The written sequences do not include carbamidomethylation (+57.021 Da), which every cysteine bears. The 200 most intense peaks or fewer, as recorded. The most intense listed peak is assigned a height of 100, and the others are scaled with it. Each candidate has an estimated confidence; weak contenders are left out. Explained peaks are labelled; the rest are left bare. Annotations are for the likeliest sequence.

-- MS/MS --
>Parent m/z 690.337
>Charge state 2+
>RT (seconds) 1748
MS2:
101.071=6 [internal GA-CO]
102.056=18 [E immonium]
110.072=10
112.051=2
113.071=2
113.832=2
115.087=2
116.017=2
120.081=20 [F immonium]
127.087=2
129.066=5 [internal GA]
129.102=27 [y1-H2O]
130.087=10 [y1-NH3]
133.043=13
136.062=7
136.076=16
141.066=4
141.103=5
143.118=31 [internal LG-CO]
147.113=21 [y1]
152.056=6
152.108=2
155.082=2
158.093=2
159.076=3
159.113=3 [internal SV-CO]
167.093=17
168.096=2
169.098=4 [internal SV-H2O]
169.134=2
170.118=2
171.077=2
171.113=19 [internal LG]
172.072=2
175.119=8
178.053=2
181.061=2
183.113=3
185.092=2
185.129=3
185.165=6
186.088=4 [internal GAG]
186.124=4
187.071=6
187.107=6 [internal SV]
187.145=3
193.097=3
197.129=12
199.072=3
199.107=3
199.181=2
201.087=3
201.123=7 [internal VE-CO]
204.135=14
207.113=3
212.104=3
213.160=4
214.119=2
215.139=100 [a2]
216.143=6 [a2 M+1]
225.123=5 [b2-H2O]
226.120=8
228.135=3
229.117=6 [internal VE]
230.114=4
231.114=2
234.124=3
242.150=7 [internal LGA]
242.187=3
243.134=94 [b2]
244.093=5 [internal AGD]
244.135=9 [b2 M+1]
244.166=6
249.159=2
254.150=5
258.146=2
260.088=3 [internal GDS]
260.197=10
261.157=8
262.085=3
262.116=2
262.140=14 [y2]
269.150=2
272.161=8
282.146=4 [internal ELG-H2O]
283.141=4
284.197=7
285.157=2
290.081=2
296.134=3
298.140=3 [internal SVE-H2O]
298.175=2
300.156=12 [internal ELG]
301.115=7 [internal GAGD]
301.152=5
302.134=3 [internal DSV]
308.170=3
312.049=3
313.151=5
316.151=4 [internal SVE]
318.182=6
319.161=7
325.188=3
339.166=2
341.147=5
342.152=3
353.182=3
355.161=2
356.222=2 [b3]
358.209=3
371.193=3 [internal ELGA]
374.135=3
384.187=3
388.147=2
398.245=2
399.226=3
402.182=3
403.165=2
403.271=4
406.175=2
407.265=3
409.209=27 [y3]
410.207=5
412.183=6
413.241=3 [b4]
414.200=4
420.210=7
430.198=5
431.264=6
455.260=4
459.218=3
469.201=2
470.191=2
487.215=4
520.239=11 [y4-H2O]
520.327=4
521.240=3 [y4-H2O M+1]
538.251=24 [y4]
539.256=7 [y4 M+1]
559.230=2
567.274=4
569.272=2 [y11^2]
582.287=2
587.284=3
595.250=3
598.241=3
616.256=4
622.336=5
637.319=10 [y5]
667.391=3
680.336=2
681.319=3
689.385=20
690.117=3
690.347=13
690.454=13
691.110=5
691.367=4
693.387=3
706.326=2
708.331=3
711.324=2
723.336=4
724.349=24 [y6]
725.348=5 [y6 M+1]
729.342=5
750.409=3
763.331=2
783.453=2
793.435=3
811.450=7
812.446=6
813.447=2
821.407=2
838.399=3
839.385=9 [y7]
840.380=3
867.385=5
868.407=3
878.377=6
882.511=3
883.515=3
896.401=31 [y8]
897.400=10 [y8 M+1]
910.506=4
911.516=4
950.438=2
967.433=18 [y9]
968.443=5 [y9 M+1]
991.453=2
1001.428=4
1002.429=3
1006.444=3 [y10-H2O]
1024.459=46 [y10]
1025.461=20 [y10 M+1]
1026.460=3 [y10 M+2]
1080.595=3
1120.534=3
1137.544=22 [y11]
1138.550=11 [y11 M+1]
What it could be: {"LELGAGDSVEFDK": "very strong"}
Elemental formula: C60H94N14O23 | Intensity explained: 56% | Bond coverage: 11 of 12

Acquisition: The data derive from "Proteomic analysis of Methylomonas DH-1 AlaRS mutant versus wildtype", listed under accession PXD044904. Sampled organism(s): Methylomonas sp. Sample conditions: strain: DH-1; material: cells; medium: nitrate mineral salts medium with 20% methane. The peptides result from digestion with trypsin. Spectra were acquired by HCD fragmentation; the instrument was Q Exactive Plus.